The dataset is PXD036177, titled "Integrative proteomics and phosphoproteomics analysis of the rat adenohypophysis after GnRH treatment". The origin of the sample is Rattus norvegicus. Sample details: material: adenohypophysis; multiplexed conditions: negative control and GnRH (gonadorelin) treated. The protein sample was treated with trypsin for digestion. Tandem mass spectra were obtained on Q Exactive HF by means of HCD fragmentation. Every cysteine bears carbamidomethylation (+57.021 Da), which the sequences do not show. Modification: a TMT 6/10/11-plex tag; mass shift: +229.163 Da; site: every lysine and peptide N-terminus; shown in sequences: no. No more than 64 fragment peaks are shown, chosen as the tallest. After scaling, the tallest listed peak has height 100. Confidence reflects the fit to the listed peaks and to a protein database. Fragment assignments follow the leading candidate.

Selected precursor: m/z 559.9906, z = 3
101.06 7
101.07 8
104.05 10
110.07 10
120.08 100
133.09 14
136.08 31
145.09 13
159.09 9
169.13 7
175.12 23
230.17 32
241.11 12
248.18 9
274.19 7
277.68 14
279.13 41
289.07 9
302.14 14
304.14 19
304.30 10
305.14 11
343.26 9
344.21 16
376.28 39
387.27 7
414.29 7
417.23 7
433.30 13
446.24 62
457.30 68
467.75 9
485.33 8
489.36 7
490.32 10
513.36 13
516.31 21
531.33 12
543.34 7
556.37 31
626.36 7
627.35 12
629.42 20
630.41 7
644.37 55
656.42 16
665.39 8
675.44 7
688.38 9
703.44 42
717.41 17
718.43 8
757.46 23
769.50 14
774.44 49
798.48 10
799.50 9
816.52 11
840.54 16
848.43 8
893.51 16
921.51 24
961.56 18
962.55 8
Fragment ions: 101.07 imm Q, 120.08 imm F, 136.08 imm Y, 175.12 y1, 230.17 intact tag, 274.19 y2, 344.21 b1, 387.27 y3, 457.30 b2, 516.31 y4, 626.36 y5-H2O, 627.35 y5-NH3, 644.37 y5, 717.41 b4, 757.46 y6, 774.44 b5, 893.51 a6, 921.51 b6, 961.56 y8
Peptide candidates:
#1 NLPYGFIQELVR | 99%
Modifications: only the fixed ones
Molecular formula: C76[13C]4H125N18[15N]O20
Monoisotopic mass: 1676.9453 Da
Precursor mass error: +2.8 ppm
Bonds covered: 10 of 11
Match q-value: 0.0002
Measured neutral mass: 1676.950 Da
Order not fixed by the main ion series: P3-Y4